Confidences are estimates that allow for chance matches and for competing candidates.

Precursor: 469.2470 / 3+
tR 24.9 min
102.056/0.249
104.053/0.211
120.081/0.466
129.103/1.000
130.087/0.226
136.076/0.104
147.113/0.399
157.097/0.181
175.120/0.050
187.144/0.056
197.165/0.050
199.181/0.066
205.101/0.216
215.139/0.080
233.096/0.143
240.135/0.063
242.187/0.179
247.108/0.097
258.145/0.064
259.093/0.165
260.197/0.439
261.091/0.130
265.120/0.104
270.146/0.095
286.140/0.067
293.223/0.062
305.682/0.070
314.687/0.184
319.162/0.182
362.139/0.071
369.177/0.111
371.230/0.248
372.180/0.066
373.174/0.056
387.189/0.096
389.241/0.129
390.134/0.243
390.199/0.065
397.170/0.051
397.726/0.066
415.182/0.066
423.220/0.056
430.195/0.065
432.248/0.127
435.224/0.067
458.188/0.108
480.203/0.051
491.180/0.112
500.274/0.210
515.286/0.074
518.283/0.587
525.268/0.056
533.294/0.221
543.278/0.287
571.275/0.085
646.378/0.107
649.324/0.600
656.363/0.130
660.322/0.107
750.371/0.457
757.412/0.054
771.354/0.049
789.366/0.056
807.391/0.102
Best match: LKEN(deam)GLTMEELK
Match probability: 0.95
Could also be: -
Mods: deamidation on N4 | Formula: C60H104N14O22S | Calculated mass: 1404.7170 Da | Precursor error: +1.5 ppm | Intensity explained: 70% | Protein match: C4b-binding protein beta chain (C4BPB, A0A384BLY4) | Protein positions: 229-240 | Stretches of unproven order: L1-K2, N4-G5
Interpreted peaks: y1-H2O+ (129.103), y5+ (649.324), y4+ (518.283), y6+ (750.371), y2+ (260.197), y1+ (147.113), b5+ (543.278), imm E (102.056), b3+ (371.230), int(MEE) (390.134), y1-NH3+ (130.087), int(TM-CO) (205.101), imm M (104.053), y4-H2O+ (500.274), b2+ (242.187), int(EE) (259.093), int(TM) (233.096), b6+ (656.363), int(ME) (261.091), y3+ (389.241), int(TMEE) (491.180), int(N(deam)GLT) (387.189), int(LT) (215.139), a5+ (515.286), int(TME) (362.139), int(N(deam)GL) (286.140), int(EN(deam)GL) (415.182), int(EEL) (372.180), int(KEN(deam)G) (430.195), int(KE) (258.145), int(KE-H2O) (240.135), b5-H2O+ (525.268), int(LT-CO) (187.144), int(KEN(deam)) (373.174), b7+ (757.412)

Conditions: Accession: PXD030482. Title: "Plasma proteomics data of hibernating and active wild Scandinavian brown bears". The sample was prepared from Ursus arctos arctos. The sample: material: blood plasma (EDTA); extract: 50K MWCO filter permeate. Digestion enzyme: trypsin. Note that the data were acquired on Q Exactive HF with HCD fragmentation.